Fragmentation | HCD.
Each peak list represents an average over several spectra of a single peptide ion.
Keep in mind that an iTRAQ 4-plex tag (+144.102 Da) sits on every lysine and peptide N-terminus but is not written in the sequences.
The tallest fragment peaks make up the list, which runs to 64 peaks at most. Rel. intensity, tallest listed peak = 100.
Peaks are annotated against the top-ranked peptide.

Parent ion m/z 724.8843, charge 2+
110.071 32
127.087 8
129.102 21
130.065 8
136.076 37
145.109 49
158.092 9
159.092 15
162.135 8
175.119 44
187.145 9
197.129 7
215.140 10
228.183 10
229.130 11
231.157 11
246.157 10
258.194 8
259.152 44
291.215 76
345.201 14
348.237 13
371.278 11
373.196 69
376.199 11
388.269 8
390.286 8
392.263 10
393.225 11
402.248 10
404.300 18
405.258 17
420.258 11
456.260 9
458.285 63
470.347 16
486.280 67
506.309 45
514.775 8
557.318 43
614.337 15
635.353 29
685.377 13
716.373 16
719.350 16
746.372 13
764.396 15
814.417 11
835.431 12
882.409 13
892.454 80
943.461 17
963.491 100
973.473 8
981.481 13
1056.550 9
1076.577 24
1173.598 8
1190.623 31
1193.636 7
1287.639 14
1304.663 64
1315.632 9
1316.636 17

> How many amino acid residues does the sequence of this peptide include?
Peptide length = 12 residues.

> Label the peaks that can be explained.
y(1) at 175.119, y(2) at 246.157, y(3) at 393.225, y(4) at 506.309, y(5) at 635.353, y(6) at 764.396, y(7) at 835.431, y(8) at 892.454, y(9) at 963.491, y(10) at 1076.577, y(11) at 1190.623, b(1) at 259.152, b(2) at 373.196, b(3) at 486.280, b(4) at 557.318, b(5) at 614.337, b(6) at 685.377, b(7) at 814.417, b(8) at 943.461, b(9) at 1056.550, y(1)-NH3 at 158.092, y(2)-NH3 at 229.130, y(3)-NH3 at 376.199, y(11)-NH3 at 1173.598, a(1) at 231.157, a(2) at 345.201, a(3) at 458.285, p-NH3++ at 716.373, cleaved tag at 145.109

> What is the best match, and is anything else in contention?
NNLAGAEELFAR - 99%

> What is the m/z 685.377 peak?
The annotation at m/z 685.377 is b(6), which stands for the first 6 residues (NNLAGA), charge 1+.